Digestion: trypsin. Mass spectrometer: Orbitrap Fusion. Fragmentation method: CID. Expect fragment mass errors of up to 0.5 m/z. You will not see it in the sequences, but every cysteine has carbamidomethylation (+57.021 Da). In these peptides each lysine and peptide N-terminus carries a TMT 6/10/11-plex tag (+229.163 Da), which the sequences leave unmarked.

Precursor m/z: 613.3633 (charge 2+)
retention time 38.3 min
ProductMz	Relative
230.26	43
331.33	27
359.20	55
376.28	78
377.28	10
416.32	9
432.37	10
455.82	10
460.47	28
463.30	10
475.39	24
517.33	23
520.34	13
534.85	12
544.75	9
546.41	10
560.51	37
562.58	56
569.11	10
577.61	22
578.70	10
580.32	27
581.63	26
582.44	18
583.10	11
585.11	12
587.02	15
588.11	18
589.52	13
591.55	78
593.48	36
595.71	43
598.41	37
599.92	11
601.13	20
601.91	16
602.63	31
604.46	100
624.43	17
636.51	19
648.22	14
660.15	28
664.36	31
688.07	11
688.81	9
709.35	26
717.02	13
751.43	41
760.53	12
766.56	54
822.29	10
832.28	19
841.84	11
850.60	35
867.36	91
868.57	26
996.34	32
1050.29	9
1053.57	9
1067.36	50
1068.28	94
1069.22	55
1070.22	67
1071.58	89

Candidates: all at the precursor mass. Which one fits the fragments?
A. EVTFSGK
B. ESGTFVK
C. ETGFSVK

C. The matched b and y ions number 5 for A, 7 for B and 12 for C.

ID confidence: very strong, 99%
Fragment matches: 376.28 is y1 +K | 475.39 is y2 +V | 562.58 is y3 +S | 709.35 is y4 +F | 766.56 is y5 +G | 867.36 is y6 +T | 359.20 is b1 +E | 460.47 is b2 +T | 517.33 is b3 +G | 664.36 is b4 +F | 751.43 is b5 +S | 850.60 is b6 +V | 331.33 is a1 | 432.37 is a2 | 604.46 is precursor-H2O++ | 377.28 is y1 iso1